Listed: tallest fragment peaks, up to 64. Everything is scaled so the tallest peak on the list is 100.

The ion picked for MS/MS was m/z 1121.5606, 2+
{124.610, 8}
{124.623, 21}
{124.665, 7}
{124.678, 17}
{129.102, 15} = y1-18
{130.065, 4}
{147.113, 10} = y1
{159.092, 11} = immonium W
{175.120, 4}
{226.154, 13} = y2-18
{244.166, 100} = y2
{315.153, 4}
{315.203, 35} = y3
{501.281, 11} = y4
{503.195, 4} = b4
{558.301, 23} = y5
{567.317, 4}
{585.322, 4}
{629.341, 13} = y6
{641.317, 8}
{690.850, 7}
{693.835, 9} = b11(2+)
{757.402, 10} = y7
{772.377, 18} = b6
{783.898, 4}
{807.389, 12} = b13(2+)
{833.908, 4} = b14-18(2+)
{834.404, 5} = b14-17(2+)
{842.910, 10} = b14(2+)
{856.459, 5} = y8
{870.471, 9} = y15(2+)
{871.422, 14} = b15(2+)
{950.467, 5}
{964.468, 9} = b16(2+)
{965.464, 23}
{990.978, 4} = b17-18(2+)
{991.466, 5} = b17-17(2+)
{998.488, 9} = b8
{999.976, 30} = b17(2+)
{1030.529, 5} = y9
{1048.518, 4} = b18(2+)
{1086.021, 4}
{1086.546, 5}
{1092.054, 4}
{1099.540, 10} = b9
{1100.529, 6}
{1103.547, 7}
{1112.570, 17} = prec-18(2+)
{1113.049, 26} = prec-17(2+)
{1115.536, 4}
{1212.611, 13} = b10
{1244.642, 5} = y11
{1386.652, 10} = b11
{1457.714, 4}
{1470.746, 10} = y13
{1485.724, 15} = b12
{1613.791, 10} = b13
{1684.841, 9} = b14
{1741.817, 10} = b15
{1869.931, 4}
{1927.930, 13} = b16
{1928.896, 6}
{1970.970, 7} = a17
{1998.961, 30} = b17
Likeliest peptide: MNQELRPETLC(pam)VQAGWAPK
Conf.: 90%
Other possibilities: n/a
Elemental formula: C97H156N28O29S2 | Intensity explained: 78% | From protein: O-acetylhomoserine/O-acetylserine sulfhydrylase (Amuc_0790, B2UQ89) | Residues: 5-23 | Protein's organism: Akkermansia muciniphila | Neutral mass: 2241.107 Da | Residues the ladder does not order: M1-E4, L5-R6, P7-E8

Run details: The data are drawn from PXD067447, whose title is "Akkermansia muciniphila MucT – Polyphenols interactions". Sample source (organism): Akkermansia muciniphila ATCC BAA-835. Sample conditions: strain: MucT (ATCC BAA-835); material: cells; medium: basal medium; treatment: vehicle control; time: 21 h. Digestion: trypsin. Measured on Orbitrap Exploris 480 (HCD).